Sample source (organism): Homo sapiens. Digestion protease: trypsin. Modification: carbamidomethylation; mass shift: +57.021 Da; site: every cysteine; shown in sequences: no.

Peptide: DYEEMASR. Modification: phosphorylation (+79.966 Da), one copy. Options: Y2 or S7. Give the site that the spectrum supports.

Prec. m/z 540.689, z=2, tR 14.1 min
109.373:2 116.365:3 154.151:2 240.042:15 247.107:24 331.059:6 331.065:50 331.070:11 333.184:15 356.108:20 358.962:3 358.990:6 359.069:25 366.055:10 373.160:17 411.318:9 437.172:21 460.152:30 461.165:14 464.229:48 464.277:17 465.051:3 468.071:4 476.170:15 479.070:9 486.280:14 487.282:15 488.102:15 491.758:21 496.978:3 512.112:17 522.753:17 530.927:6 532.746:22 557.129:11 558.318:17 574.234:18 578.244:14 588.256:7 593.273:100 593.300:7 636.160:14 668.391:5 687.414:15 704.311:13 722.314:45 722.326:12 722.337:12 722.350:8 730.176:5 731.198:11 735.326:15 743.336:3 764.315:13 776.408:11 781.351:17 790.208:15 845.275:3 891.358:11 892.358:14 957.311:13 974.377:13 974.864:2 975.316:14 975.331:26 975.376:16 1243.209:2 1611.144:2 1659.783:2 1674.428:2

Y2 fits y4 at 464.229, y5 at 593.273 and y6 at 722.314; the alternative, S7, fails to. Result: site Y2, DY(+79.97)EEMASR.

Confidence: 99%
What each peak is: 593.27 y5 | 464.23 y4 | 722.31 y6 | 359.07 b2 | 333.18 y3 | 488.10 b3 | 704.31 y6-18 | 331.07 a2 | 730.18 b5-18